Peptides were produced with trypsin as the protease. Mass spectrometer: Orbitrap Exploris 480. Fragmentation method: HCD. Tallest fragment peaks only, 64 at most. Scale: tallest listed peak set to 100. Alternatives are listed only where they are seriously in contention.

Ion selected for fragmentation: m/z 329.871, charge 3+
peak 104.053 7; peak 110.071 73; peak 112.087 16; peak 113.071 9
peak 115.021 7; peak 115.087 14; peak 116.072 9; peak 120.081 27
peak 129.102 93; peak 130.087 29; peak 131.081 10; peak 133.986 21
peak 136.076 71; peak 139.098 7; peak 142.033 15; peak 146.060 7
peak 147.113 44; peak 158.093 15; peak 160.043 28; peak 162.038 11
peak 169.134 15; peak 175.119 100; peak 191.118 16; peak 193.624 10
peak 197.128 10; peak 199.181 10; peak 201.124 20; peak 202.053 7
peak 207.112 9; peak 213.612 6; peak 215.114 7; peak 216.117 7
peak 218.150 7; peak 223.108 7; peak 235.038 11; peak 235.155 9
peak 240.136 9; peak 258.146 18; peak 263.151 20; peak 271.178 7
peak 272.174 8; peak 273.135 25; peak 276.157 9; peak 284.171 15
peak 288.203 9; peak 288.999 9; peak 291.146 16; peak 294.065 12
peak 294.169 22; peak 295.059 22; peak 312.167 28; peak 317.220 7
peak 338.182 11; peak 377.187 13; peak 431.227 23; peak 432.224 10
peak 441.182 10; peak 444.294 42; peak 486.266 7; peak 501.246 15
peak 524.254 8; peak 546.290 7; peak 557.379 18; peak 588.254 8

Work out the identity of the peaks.
y1 +R at 175.119 | y2 +L at 288.203 | y4 +GV at 444.294 | y5 +L at 557.379 | b2 +RH at 294.169 | b3 +H at 431.227 | b3^2+ at 216.117 | y1-17 at 158.093 | y2-17 at 271.178 | b2-18 at 276.157 | b3-18^2+ at 207.112 | imm. H at 110.071 | imm. R-17 at 112.087

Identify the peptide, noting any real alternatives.
  RHHLGVLR: very strong, 98%

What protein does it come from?
TGF-beta family profile domain-containing protein (A0A8R1WLT1), residues 124 to 131.

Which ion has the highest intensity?
The peak at m/z 175.119 belongs to y1, i.e. the last residue (R), charge 1+.

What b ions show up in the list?
b2 and b3.

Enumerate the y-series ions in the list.
y1, y2, y4 and y5.